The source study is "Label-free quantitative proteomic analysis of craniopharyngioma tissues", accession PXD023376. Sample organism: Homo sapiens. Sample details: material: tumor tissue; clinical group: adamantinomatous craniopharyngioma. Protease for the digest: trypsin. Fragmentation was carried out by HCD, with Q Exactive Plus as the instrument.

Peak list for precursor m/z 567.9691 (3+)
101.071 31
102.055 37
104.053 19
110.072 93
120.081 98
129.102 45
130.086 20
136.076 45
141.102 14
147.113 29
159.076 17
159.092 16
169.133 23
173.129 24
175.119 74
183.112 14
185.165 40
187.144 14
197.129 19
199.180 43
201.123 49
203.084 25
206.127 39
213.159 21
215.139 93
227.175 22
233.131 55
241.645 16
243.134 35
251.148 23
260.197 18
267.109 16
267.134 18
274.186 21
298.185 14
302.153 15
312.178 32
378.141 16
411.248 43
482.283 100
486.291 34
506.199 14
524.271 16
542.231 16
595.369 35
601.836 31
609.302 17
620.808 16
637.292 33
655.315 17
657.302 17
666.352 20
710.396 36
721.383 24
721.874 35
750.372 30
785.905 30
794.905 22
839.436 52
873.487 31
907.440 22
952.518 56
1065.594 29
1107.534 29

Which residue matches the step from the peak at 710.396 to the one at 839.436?
The observed gap, 129.040, agrees with the residue mass of glutamate (E), 129.043.

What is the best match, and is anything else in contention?
LEQEHLLEDIAHVR
Match confidence: very strong, 99%

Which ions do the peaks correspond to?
[(482.283, "y4"), (110.072, "H immonium"), (215.139, "a2"), (175.119, "y1"), (952.518, "y8"), (233.131, "y4-17(2+)"), (839.436, "y7"), (411.248, "y3"), (199.180, "internal LL-28"), (206.127, "y3(2+)"), (102.055, "E immonium"), (710.396, "y6"), (721.874, "y12-17(2+)"), (595.369, "y5"), (243.134, "b2"), (637.292, "b5"), (601.836, "y10(2+)"), (101.071, "Q immonium"), (785.905, "y13-18(2+)"), (750.372, "b6"), (1107.534, "b9"), (1065.594, "y9"), (721.383, "y12-18(2+)"), (251.148, "internal HL"), (794.905, "y13(2+)"), (227.175, "internal LL"), (274.186, "y2"), (666.352, "y11(2+)"), (609.302, "a5"), (267.109, "internal EH"), (241.645, "y4(2+)"), (298.185, "y5(2+)")]

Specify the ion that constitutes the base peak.
m/z: 482.283 | Ion: y4 | Description: the last 4 residues (AHVR), charge 1+